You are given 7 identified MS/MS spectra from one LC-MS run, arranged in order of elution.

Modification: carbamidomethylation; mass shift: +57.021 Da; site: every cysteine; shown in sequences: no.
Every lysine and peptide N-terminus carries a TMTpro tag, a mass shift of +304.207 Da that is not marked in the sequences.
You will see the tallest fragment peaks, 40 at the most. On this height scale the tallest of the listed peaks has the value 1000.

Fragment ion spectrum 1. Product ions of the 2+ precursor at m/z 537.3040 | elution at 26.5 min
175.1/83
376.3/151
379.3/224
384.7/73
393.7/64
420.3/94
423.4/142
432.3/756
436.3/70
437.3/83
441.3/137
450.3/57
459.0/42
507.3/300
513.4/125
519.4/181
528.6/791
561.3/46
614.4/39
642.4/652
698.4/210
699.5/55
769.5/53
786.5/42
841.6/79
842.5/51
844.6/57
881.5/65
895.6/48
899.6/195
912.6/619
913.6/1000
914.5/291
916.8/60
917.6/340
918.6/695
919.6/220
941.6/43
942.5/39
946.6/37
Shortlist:
  AHEGSLR [very high, 99%]
Chemical formula: C39[13C]7H77N13[15N]2O14
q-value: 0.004
Order not fixed by the main ion series: none
Peak assignments: [(175.1, "y1"), (376.3, "b1"), (432.3, "y4"), (441.3, "b6-H2O 2+"), (513.4, "b2"), (528.6, "precursor-H2O 2+"), (561.3, "y5"), (614.4, "a3"), (642.4, "b3"), (698.4, "y6"), (699.5, "b4"), (769.5, "b5-NH3"), (786.5, "b5"), (881.5, "b6-H2O"), (899.6, "b6")]

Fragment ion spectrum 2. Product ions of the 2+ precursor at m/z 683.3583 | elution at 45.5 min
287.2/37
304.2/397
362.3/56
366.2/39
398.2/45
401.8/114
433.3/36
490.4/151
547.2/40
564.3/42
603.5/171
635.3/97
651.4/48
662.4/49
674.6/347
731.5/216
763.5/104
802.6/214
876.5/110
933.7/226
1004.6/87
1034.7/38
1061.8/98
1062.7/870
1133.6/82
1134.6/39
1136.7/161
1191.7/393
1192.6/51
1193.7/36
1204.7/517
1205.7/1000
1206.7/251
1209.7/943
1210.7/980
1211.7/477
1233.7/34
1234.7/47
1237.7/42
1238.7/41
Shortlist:
  GQIQAMEER [very high, 99%]
Chemical formula: C50[13C]7H97N15[15N]2O19S
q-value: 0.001
Protein match: Elongation factor G (fusA, A0A5P2D618)
Protein's organism: Streptomyces venezuelae
Order not fixed by the main ion series: none
Peak assignments: [(287.2, "y2-NH3"), (304.2, "y2"), (362.3, "b1"), (433.3, "y3"), (490.4, "b2"), (547.2, "y4-NH3"), (564.3, "y4"), (603.5, "b3"), (635.3, "y5"), (674.6, "precursor-H2O 2+"), (731.5, "b4"), (763.5, "y6"), (802.6, "b5"), (876.5, "y7"), (933.7, "b6"), (1004.6, "y8"), (1034.7, "a7"), (1062.7, "b7"), (1191.7, "b8"), (1192.6, "b8 13C")]

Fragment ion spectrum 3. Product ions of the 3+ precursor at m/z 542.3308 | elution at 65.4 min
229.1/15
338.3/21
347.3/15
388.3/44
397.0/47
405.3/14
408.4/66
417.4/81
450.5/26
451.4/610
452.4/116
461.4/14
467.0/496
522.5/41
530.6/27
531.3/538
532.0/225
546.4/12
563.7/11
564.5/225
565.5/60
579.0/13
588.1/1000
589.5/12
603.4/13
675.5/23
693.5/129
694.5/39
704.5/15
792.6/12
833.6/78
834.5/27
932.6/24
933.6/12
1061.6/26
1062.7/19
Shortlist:
  VGAATEVELK [very high, 99%]
Chemical formula: C60[13C]14H127N13[15N]4O22
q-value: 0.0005
Protein match: Chaperonin GroEL (groL, A0A5P2D3G8)
Protein's organism: Streptomyces venezuelae
Order not fixed by the main ion series: V1-G2, A3-T5
Peak assignments: [(397.0, "y4 2+"), (408.4, "b6-H2O 2+"), (417.4, "b6 2+"), (451.4, "y1"), (452.4, "y1 13C"), (461.4, "b2"), (467.0, "b7 2+"), (522.5, "b8-H2O 2+"), (531.3, "b8 2+"), (564.5, "y2"), (565.5, "y2 13C"), (588.1, "b9 2+"), (675.5, "y3-H2O"), (693.5, "y3"), (694.5, "y3 13C"), (704.5, "b5"), (792.6, "y4"), (833.6, "b6"), (834.5, "b6 13C"), (932.6, "b7"), (933.6, "b7 13C"), (1061.6, "b8"), (1062.7, "b8 13C")]

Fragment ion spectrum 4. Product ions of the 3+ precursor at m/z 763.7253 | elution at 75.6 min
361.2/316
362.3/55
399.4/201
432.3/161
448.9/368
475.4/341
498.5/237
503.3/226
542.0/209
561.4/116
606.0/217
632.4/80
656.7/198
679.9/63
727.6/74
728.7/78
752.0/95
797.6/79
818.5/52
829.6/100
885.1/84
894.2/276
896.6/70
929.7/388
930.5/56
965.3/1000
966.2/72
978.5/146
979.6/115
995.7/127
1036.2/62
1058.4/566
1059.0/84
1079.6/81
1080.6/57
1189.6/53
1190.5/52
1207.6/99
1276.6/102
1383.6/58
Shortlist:
  GLPPQVVSGATCDAEAAWR [very high, 99%]
Chemical formula: C93[13C]7H158N26[15N]2O31S
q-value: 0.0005
Protein match: Probable cell division protein WhiA (whiA, A0A5P2DGB6)
Protein's organism: Streptomyces venezuelae
Order not fixed by the main ion series: G1-L2, P3-Q5, G9-A10, D13-A14
Peak assignments: [(361.2, "y2"), (399.4, "b5 2+"), (432.3, "y3"), (448.9, "b6 2+"), (475.4, "b2"), (498.5, "b7 2+"), (503.3, "y4"), (542.0, "b8 2+"), (561.4, "b9-H2O 2+"), (606.0, "b10 2+"), (632.4, "y5"), (656.7, "b11 2+"), (727.6, "b12-H2O 2+"), (797.6, "b5"), (818.5, "y7"), (829.6, "b14 2+"), (885.1, "b15-H2O 2+"), (894.2, "b15 2+"), (896.6, "b6"), (929.7, "b16 2+"), (965.3, "b17 2+"), (978.5, "y8"), (979.6, "y8 13C"), (995.7, "b7"), (1058.4, "b18 2+"), (1079.6, "y9"), (1080.6, "y9 13C"), (1189.6, "y11-H2O"), (1207.6, "y11"), (1276.6, "y12-H2O")]

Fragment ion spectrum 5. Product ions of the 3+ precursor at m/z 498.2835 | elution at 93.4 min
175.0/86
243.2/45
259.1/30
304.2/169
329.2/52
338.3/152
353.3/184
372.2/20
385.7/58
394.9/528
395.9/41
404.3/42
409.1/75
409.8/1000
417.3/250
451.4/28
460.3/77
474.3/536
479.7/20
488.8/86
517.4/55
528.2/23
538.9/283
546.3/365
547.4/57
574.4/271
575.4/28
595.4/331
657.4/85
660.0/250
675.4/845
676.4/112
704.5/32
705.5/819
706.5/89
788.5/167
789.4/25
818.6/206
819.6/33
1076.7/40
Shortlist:
  VLGMIEEIER [very high, 99%]
Chemical formula: C59[13C]7H114N14[15N]2O20S
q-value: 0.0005
Order not fixed by the main ion series: none
Peak assignments: [(175.0, "y1"), (304.2, "y2"), (329.2, "y5-H2O 2+"), (338.3, "y5 2+"), (353.3, "b4 2+"), (394.9, "y6 2+"), (404.3, "b1"), (409.8, "b5 2+"), (417.3, "y3"), (451.4, "y7-H2O 2+"), (460.3, "y7 2+"), (474.3, "b6 2+"), (488.8, "y8 2+"), (517.4, "b2"), (538.9, "b7 2+"), (546.3, "y4"), (547.4, "y4 13C"), (574.4, "b3"), (575.4, "b3 13C"), (595.4, "b8 2+"), (657.4, "y5-H2O"), (660.0, "b9 2+"), (675.4, "y5"), (676.4, "y5 13C"), (705.5, "b4"), (706.5, "b4 13C"), (788.5, "y6"), (789.4, "y6 13C"), (818.6, "b5"), (819.6, "b5 13C"), (1076.7, "b7")]

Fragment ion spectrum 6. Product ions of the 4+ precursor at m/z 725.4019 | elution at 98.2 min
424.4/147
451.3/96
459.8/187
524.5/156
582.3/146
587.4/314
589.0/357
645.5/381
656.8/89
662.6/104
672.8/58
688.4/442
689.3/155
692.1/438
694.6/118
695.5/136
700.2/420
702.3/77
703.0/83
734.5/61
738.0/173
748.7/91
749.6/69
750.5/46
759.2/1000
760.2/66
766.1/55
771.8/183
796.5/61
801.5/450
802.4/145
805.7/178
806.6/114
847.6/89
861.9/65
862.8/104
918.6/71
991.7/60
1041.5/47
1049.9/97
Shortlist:
  TAVSALAEELNLPQENLITPDTVR [high, 90%]
Chemical formula: C120[13C]7H213N31[15N]2O43
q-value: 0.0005
Order not fixed by the main ion series: T1-A5, P13-L17, P20-R24
Peak assignments: [(524.5, "b8 2+"), (587.4, "y5"), (589.0, "b9 2+"), (645.5, "b4-H2O or b10 2+"), (688.4, "y6"), (689.3, "y6 13C"), (692.1, "y12 2+"), (734.5, "b5"), (748.7, "y13 2+"), (759.2, "b12 2+"), (796.5, "y14-H2O 2+"), (801.5, "y7"), (802.4, "y7 13C"), (805.7, "y14 2+"), (847.6, "b6"), (861.9, "y15 2+"), (918.6, "b7"), (1049.9, "b17 2+")]

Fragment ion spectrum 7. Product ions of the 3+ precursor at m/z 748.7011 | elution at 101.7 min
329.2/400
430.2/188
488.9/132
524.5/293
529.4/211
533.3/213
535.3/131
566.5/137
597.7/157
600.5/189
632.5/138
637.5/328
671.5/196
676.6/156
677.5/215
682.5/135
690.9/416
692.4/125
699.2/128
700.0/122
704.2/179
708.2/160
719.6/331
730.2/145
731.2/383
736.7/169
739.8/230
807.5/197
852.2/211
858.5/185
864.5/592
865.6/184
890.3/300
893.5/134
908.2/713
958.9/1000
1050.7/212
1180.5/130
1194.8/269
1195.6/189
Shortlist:
  WSVSETAEWGDYVTGPR [very high, 99%]
Chemical formula: C95[13C]7H147N23[15N]2O32
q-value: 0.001
Protein match: Ketol-acid reductoisomerase (NADP(+)) (ilvC, A0A5P2AN02)
Protein's organism: Streptomyces venezuelae
Order not fixed by the main ion series: W1-V3, S4-E5, T6-E8, G15-R17
Peak assignments: [(329.2, "y3"), (430.2, "y4"), (529.4, "y5"), (597.7, "b8 2+"), (676.6, "y12 2+"), (677.5, "b3"), (690.9, "b9 2+"), (692.4, "y6"), (719.6, "b10 2+"), (807.5, "y7"), (858.5, "b12 2+"), (864.5, "y8"), (865.6, "y8 13C"), (893.5, "b5"), (908.2, "b13 2+"), (958.9, "b14 2+"), (1050.7, "y9"), (1194.8, "b8"), (1195.6, "b8 13C")]

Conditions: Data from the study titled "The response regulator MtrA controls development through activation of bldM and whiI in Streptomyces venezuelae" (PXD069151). In terms of species, the sample is from Streptomyces venezuelae. Experimental condition: strain: NRRL B-65442; material: mycelium from agar colonies; time: 5 days; mixed channels: wild type and mtrA deletion, each on MYM agar and R2YE agar; genome: NZ_CP018074.1. The digest was prepared with trypsin. Instrument: Orbitrap Eclipse, CID. Fragments were measured at unit resolution, so match them within 0.5 m/z.